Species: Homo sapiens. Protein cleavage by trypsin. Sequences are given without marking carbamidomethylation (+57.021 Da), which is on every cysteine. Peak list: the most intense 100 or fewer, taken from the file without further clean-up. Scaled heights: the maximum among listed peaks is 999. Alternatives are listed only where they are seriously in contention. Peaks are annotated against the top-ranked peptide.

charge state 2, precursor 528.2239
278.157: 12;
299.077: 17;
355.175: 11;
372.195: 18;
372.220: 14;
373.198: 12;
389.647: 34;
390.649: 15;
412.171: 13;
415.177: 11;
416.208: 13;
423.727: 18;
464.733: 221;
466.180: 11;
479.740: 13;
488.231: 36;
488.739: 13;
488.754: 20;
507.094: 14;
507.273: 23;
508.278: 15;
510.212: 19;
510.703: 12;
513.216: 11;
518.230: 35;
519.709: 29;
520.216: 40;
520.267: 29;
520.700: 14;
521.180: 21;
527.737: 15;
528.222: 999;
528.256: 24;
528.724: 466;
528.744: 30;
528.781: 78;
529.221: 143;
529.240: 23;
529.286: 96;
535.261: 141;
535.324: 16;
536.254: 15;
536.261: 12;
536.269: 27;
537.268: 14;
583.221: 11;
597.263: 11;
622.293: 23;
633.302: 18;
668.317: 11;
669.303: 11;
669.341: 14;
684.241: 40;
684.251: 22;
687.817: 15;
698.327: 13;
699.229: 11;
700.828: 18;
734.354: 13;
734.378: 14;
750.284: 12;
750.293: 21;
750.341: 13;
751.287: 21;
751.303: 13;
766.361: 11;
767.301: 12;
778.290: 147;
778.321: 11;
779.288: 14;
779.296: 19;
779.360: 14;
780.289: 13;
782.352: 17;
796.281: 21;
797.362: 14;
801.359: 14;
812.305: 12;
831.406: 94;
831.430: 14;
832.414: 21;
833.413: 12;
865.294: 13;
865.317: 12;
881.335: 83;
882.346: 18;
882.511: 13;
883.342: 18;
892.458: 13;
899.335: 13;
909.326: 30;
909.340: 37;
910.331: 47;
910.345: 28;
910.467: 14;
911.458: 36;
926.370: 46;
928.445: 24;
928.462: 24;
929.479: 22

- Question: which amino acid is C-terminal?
  It is lysine (K).

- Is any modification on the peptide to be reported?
  Yes, the peptide carries phosphorylation on Y5.

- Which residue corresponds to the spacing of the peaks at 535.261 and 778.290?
  Observed 243.029, residue mass 243.030, matched to tyrosine (Y) with phosphorylation.

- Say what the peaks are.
  278.157 y2, 355.175 b3-NH3, 372.195 b3, 389.647 b5^2, 518.230 b4-NH3, 519.709 prec-NH3^2, 521.180 y3, 528.222 prec^2, 528.724 prec^2 iso1, 529.221 prec^2 iso2, 535.261 b4, 536.261 b4 iso1, 684.251 y4, 750.293 a5, 751.303 a5 iso1, 778.290 b5, 779.288 b5 iso1, 779.296 b5 iso1, 780.289 b5 iso2, 812.305 y5, 881.335 y6-H2O, 882.346 y6-H2O iso1, 883.342 y6-H2O iso2, 899.335 y6, 909.326 b6

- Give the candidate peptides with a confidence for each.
  RSQYY(ph)MK
Confidence in the match: 0.99

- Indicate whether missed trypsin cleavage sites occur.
  Missed cleavage count: 1; located after R1.

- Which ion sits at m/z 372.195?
  For m/z 372.195, the assignment is b3: the first 3 residues (RSQ), charge 1+.

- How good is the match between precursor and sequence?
  Error +2.4 ppm vs. calculated m/z 528.2226.

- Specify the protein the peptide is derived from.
  Nuclear cap-binding protein subunit 3 (NCBP3, Q53F19), residues 276 to 282.